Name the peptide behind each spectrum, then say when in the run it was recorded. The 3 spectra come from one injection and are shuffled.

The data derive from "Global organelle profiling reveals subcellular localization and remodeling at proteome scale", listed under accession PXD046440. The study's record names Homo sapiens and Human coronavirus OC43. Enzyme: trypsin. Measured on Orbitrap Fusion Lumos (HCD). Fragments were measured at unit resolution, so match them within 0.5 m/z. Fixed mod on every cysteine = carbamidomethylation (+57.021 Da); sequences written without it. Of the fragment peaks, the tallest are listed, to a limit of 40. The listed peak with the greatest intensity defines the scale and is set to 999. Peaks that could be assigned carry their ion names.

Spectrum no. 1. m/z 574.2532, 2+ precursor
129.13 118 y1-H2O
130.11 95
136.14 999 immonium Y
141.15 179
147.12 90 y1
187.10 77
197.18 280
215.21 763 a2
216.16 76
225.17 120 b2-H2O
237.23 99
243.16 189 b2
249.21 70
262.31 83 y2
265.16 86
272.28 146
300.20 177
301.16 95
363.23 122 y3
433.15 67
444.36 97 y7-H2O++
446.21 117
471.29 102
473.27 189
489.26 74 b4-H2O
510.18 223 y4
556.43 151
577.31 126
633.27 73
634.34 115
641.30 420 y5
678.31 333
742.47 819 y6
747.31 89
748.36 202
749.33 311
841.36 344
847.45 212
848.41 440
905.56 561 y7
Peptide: ELYTMM(+15.99)TDK (highly likely)
RT: 21.7 min

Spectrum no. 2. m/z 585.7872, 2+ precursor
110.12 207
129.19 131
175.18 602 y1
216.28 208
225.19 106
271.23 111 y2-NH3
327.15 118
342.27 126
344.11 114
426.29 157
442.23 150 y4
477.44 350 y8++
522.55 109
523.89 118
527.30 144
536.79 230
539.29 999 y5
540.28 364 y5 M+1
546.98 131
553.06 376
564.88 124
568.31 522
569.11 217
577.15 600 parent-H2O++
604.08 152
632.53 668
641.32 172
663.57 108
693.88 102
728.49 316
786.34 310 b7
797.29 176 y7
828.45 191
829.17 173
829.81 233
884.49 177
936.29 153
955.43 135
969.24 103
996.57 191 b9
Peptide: GCREEPGPLR (almost certain)
RT: 10.9 min

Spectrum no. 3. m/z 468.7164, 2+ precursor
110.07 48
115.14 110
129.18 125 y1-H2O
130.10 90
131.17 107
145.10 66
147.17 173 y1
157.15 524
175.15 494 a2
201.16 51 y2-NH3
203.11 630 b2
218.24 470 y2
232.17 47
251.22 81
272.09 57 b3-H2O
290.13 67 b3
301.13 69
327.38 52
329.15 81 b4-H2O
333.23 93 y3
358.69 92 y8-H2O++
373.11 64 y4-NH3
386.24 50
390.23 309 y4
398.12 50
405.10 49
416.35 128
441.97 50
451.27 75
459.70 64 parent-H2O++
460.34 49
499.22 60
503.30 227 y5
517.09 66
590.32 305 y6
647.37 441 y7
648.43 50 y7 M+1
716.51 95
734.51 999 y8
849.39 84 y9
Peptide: SDSGSLGDAK (almost certain)
RT: 5.6 min